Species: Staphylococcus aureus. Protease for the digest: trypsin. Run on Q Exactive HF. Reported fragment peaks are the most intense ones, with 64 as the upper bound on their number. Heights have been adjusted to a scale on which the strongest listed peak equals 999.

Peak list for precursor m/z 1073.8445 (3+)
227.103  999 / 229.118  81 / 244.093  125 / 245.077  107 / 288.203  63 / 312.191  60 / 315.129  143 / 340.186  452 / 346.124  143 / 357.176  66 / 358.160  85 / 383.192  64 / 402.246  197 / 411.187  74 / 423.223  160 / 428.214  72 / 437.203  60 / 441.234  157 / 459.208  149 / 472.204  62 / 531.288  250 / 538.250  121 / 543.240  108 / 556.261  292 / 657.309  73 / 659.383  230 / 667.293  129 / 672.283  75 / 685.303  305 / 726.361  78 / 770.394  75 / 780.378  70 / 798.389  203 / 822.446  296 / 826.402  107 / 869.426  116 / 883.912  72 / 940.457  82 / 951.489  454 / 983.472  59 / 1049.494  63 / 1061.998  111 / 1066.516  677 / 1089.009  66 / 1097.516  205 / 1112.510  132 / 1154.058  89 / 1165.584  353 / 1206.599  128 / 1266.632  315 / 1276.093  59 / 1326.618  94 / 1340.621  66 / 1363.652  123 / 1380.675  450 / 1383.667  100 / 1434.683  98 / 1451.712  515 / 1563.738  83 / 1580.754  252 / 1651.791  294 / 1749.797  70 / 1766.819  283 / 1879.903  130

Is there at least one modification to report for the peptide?
None.

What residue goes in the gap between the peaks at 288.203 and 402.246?
The step is 114.043; asparagine (N) has residue mass 114.043 and matches it.

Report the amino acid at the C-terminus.
R (arginine).

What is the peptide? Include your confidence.
EVPELTDEIANELDAEANTVDEYKENLR 98%

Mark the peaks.
227.103: int PE, 229.118: b2, 244.093: int NE, 245.077: int DE, 288.203: y2, 315.129: int ANE, 340.186: int PEL, 346.124: int TDE, 357.176: int NEL, 358.160: int DEI, 402.246: y3, 428.214: int EIAN, 437.203: b4-H2O, 441.234: int PELT, 459.208: int ELTD, 472.204: int NELD, 531.288: y4, 556.261: int PELTD, 659.383: y5, 685.303: int PELTDE, 726.361: y12²⁺, 822.446: y6, 826.402: y14²⁺, 883.912: y15²⁺, 940.457: y16²⁺, 951.489: y7, 1049.494: y8-NH3, 1061.998: y18²⁺, 1066.516: y8, 1089.009: y19-NH3²⁺, 1154.058: y20²⁺, 1165.584: y9, 1266.632: y10, 1276.093: y22²⁺, 1326.618: y23²⁺, 1340.621: b12, 1363.652: y11-NH3, 1380.675: y11, 1434.683: y12-NH3, 1451.712: y12, 1563.738: y13-NH3, 1580.754: y13, 1651.791: y14, 1749.797: y15-NH3, 1766.819: y15, 1879.903: y16